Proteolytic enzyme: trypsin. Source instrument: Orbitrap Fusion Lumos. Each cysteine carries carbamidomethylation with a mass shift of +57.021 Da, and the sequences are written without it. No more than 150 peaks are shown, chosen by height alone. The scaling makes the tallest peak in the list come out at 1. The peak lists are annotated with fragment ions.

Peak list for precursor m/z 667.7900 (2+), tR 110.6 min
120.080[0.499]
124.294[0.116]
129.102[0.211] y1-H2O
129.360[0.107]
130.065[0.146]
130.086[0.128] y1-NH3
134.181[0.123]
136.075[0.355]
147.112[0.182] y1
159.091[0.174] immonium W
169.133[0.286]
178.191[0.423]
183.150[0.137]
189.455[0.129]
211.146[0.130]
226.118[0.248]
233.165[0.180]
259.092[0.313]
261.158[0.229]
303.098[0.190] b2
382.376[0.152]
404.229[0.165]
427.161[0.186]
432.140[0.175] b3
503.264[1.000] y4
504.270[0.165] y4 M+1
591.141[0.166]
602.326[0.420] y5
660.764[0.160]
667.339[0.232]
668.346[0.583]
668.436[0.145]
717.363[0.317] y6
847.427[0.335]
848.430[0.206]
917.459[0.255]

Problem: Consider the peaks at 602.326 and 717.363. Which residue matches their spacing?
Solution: Peak-to-peak difference 115.037; matches aspartate (D), residue mass 115.027.

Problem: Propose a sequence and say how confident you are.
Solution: (ac)-MEEWDVPQMK
Conf.: 99%

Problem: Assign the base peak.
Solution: m/z 503.264 is assigned as y4, that is, the last 4 residues (PQMK), charge 1+.